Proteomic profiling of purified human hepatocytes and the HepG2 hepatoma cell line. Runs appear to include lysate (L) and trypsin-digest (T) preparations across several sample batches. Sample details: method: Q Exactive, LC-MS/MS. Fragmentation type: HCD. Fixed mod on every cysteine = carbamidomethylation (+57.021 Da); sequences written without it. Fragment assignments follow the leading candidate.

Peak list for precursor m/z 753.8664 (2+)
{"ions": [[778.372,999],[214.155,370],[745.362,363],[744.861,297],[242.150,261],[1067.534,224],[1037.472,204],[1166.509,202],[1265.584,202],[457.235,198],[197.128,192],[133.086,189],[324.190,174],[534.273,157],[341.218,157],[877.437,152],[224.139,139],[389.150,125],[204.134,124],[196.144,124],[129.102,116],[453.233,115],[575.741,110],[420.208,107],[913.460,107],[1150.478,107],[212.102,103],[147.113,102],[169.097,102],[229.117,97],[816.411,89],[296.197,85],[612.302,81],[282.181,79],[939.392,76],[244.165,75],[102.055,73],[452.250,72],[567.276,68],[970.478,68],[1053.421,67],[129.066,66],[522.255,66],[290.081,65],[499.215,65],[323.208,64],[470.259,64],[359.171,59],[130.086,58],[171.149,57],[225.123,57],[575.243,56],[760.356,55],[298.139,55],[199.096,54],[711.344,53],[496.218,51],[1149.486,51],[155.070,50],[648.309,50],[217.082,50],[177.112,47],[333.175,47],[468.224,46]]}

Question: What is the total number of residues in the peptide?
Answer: The peptide is 13 residues long.

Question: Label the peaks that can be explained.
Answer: 147.113 (y1 +K), 204.134 (y2 +G), 333.175 (y3 +E), 420.208 (y4 +S), 567.276 (y5 +F), 778.372 (y7 +PN), 877.437 (y8 +V), 1037.472 (y9 +C), 1166.509 (y10 +E), 1265.584 (y11 +V), 242.150 (b2 +QL), 341.218 (b3 +V), 470.259 (b4 +E), 129.102 (y1-H2O), 130.086 (y1-NH3), 760.356 (y7-H2O), 1149.486 (y10-NH3), 575.243 (y10-NH3 2+), 224.139 (b2-H2O), 225.123 (b2-NH3), 323.208 (b3-H2O), 324.190 (b3-NH3), 452.250 (b4-H2O), 453.233 (b4-NH3), 711.344 (b6-H2O), 214.155 (a2), 744.861 (parent-H2O 2+), 197.128 (internal-VP), 212.102 (internal-PN), 217.082 (internal-SE), 229.117 (internal-VE), 290.081 (internal-EC), 359.171 (internal-PNF), 389.150 (internal-VEC), 102.055 (E immonium), 745.362 (parent-H2O 2+ M+1)

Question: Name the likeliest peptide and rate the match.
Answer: {"QLVECVPNFSEGK": "confident, 99%"}

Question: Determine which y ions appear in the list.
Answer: y1, y2, y3, y4, y5, y7, y8, y9, y10 and y11.